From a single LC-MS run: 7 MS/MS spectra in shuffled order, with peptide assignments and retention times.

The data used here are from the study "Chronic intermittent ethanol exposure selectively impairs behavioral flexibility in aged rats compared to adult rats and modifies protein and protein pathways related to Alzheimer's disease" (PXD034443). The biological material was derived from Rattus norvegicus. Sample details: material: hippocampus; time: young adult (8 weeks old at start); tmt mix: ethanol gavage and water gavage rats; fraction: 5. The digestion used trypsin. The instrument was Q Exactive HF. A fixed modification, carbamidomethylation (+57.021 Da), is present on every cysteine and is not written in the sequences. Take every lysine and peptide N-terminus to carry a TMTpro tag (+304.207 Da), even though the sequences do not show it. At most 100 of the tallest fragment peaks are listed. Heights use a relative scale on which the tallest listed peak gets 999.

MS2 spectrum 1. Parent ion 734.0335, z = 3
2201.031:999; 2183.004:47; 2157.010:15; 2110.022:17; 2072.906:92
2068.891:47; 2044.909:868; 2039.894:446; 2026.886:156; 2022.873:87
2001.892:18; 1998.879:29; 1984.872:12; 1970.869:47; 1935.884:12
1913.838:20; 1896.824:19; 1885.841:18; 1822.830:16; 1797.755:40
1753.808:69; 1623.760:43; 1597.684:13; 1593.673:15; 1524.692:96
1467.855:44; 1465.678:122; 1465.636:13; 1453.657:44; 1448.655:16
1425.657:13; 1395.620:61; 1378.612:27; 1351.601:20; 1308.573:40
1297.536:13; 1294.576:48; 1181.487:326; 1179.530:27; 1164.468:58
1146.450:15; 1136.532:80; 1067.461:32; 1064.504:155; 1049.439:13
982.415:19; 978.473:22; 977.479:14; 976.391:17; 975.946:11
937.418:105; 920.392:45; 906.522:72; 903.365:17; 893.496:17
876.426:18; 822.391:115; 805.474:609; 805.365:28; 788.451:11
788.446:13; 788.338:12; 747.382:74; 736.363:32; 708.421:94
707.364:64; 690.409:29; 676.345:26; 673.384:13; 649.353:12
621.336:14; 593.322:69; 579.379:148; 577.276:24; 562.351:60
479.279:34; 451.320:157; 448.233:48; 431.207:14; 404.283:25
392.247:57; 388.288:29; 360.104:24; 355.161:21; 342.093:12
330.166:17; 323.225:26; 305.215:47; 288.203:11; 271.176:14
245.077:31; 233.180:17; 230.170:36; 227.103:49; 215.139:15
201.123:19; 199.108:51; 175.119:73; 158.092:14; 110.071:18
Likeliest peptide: SSNNDDEDLTPEQK (0.99)
Ions assigned:
305.215  whole tag
330.166  internal DLT
342.093  internal DDE-H2O
355.161  internal PEQ
360.104  internal DDE
392.247  b1
451.320  y1
479.279  b2
562.351  y2-NH3
579.379  y2
593.322  b3
690.409  y3-H2O
707.364  b4
708.421  y3
788.446  y4-NH3
805.365  b5-NH3
805.474  y4
822.391  b5
906.522  y5
920.392  b6-NH3
937.418  b6
1049.439  b7-NH3
1164.468  b8-NH3
1181.487  b8
1294.576  b9
1395.620  b10
RT (min): 49.0

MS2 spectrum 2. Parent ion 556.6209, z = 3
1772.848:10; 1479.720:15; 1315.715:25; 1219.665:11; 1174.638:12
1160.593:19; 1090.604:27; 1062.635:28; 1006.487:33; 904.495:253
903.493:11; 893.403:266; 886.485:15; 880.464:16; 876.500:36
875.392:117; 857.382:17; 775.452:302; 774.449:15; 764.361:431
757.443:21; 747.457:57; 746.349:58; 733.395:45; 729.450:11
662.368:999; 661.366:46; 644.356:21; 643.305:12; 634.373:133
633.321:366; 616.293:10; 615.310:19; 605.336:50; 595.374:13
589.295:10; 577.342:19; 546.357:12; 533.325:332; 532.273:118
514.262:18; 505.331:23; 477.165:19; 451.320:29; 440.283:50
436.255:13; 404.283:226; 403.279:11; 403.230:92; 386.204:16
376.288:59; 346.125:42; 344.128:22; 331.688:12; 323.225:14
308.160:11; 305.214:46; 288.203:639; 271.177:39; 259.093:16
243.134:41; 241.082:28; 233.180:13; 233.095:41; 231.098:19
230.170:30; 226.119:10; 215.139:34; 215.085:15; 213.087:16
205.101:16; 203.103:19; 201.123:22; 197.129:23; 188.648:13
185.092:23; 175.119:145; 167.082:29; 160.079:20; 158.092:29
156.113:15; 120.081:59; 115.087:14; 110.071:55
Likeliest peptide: VEELEMTEDIR (0.99)
Ions assigned:
158.092  y1-NH3
175.119  y1
203.103  internal TE-CO
205.101  internal MT-CO
213.087  internal TE-H2O
215.085  internal MT-H2O
215.139  internal EL-CO
231.098  internal TE
233.095  internal MT
241.082  internal EE-H2O
243.134  internal EL
259.093  internal EE
271.177  y2-NH3
288.203  y2
305.214  whole tag
308.160  y5-H2O++
346.125  internal TED
376.288  a1
386.204  y3-NH3
403.230  y3
404.283  b1
477.165  internal MTED
505.331  a2
514.262  y4-H2O
532.273  y4
533.325  b2
615.310  y5-H2O
616.293  y5-NH3
633.321  y5
634.373  a3
644.356  b3-H2O
662.368  b3
746.349  y6-H2O
747.457  a4
757.443  b4-H2O
764.361  y6
775.452  b4
875.392  y7-H2O
876.500  a5
886.485  b5-H2O
893.403  y7
904.495  b5
1006.487  y8
RT (min): 79.1

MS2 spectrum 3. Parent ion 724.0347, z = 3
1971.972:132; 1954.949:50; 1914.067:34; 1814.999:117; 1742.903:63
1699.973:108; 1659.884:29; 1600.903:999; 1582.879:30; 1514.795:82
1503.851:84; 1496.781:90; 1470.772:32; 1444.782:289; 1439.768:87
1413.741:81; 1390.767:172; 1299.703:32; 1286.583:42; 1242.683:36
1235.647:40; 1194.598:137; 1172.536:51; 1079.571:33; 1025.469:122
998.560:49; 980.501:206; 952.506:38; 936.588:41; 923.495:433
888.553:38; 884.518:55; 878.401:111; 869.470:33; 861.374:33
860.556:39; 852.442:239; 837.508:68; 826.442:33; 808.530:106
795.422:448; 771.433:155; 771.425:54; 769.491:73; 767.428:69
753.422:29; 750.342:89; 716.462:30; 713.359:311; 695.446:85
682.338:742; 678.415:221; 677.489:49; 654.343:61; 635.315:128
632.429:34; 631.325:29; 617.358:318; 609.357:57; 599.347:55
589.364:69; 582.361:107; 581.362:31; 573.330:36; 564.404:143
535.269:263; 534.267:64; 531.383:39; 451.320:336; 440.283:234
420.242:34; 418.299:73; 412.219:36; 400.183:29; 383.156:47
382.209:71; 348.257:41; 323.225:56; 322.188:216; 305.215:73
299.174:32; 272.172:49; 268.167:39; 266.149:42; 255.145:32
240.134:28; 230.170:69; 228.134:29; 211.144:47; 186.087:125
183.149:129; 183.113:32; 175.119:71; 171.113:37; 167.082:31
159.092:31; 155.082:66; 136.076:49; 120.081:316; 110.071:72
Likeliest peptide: GGPTPGLNFFQDTPDFR (0.99)
Ions assigned:
120.081  immonium F
175.119  y1
305.215  whole tag
322.188  y2
534.267  y4
589.364  a4
599.347  b4-H2O
617.358  b4
635.315  y5
750.342  y6
753.422  b6-H2O
771.433  b6
861.374  y7-NH3
878.401  y7
884.518  b7
998.560  b8
1025.469  y8
1172.536  y9
1286.583  y10
RT (min): 97.8

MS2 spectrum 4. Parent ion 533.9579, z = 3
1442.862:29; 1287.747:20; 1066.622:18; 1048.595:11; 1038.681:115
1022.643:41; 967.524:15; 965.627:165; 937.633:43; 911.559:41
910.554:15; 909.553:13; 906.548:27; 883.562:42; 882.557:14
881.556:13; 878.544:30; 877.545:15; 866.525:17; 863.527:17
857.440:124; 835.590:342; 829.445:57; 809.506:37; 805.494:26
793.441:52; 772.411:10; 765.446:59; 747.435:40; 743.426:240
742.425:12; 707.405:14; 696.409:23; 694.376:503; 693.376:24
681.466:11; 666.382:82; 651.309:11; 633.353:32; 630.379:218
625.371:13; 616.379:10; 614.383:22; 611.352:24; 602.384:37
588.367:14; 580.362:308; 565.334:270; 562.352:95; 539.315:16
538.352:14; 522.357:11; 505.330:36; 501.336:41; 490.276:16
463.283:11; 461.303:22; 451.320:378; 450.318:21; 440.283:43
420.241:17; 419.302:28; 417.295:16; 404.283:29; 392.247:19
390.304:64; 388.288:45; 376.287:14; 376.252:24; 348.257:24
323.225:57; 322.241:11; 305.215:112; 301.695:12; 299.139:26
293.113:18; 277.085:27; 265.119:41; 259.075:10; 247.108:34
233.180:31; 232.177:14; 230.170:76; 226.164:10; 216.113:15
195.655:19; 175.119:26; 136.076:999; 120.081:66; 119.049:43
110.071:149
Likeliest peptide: IM[+15.9949]EYYEK (0.98)
Ions assigned:
136.076  immonium Y
226.164  y1++
259.075  internal M[+15.9949]E-H2O
265.119  internal EY-CO
277.085  internal M[+15.9949]E
293.113  internal EY
305.215  whole tag
390.304  a1
451.320  y1
501.336  b2-CH4SO
562.352  y2-H2O
565.334  b2
580.362  y2
630.379  b3-CH4SO
666.382  a3
694.376  b3
743.426  y3
793.441  b4-CH4SO
829.445  a4
857.440  b4
RT (min): 67.2

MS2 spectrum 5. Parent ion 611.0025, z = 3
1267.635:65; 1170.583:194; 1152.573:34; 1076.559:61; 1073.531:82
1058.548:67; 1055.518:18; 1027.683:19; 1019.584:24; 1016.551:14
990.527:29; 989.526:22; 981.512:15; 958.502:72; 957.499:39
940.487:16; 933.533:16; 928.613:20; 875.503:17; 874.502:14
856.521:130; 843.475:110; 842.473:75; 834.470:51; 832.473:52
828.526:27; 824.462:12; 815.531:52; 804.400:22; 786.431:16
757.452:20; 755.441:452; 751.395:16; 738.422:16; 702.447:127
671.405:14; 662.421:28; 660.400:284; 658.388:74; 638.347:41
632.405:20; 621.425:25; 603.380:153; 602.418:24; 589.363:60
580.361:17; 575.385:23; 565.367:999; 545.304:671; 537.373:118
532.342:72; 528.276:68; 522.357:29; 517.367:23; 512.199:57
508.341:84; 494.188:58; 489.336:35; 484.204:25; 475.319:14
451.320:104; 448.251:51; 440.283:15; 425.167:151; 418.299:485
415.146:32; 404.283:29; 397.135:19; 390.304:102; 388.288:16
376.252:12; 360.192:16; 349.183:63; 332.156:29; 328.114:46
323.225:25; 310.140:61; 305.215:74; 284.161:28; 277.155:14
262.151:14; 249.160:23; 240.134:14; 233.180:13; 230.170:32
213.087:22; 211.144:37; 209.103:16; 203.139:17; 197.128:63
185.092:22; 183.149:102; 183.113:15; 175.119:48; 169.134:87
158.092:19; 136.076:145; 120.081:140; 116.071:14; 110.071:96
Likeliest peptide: LFPPDDSPLPVSSR (0.99)
Ions assigned:
120.081  immonium F
158.092  y1-NH3
169.134  internal PV-CO
175.119  y1
183.149  internal PL-CO
185.092  internal SP
197.128  internal PV
211.144  internal PL
213.087  internal PD
262.151  y2
284.161  internal PVS
305.215  whole tag
310.140  internal PPD
328.114  internal PDD
332.156  y3-NH3
349.183  y3
390.304  a1
415.146  internal PDDS
418.299  b1
425.167  internal PPDD
448.251  y4
512.199  internal PPDDS
528.276  y5-NH3
537.373  a2
545.304  y5
565.367  b2
658.388  y6
662.421  b3
738.422  y7-NH3
755.441  y7
824.462  y8-H2O
842.473  y8
874.502  b5
957.499  y9
989.526  b6
1058.548  b7-H2O
1076.559  b7
RT (min): 91.0

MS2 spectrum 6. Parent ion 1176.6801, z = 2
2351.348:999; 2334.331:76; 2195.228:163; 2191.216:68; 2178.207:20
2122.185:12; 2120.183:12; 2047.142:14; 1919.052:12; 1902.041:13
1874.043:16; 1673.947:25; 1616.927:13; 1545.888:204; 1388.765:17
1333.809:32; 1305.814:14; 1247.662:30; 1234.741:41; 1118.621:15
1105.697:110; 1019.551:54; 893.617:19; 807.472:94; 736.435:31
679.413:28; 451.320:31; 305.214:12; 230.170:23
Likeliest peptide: KRPDEVPDAGPMK (0.99)
Ions assigned:
305.214  whole tag
451.320  y1
679.413  y3
736.435  y4
807.472  y5
893.617  b2
1019.551  y7
1105.697  b4
1118.621  y8
1234.741  b5
1247.662  y9
1305.814  a6
1333.809  b6
1545.888  b8
1616.927  b9
1673.947  b10
1874.043  a12
1902.041  b12
RT (min): 47.5

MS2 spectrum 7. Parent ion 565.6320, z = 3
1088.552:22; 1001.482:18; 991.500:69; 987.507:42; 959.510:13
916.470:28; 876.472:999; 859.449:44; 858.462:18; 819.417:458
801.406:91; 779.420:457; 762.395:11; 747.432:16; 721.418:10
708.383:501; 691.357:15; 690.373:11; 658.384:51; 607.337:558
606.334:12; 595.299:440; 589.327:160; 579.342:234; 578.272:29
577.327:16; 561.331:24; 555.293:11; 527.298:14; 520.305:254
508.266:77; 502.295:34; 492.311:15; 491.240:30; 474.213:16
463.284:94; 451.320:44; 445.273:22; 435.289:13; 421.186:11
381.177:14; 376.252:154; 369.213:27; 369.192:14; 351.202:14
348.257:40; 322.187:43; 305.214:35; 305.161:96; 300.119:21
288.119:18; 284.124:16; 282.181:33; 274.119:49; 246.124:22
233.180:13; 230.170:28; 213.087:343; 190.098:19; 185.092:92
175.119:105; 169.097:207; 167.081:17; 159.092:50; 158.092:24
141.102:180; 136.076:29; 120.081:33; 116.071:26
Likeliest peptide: ASGSPDPAISWFR (0.99)
Ions assigned:
120.081  immonium F
141.102  internal PA-CO
158.092  y1-NH3
159.092  immonium W
167.081  internal SP-H2O
169.097  internal PA
175.119  y1
185.092  internal SP
213.087  internal PD
246.124  y3-NH3++
274.119  internal SW
282.181  internal PAI
284.124  internal DPA
300.119  internal SPD
305.161  y2-NH3
305.214  whole tag
322.187  y2
348.257  a1
369.213  internal PAIS
376.252  b1
381.177  internal PDPA
421.186  internal SWF
435.289  a2
445.273  b2-H2O
463.284  b2
491.240  y3-NH3
492.311  a3
502.295  b3-H2O
508.266  y3
520.305  b3
555.293  internal PAISW
578.272  y4-NH3
579.342  a4
589.327  b4-H2O
595.299  y4
607.337  b4
690.373  y5-H2O
691.357  y5-NH3
708.383  y5
762.395  y6-NH3
779.420  y6
801.406  b6-H2O
819.417  b6
858.462  y7-H2O
859.449  y7-NH3
876.472  y7
916.470  b7
959.510  a8
987.507  b8
991.500  y8
1088.552  y9
RT (min): 86.0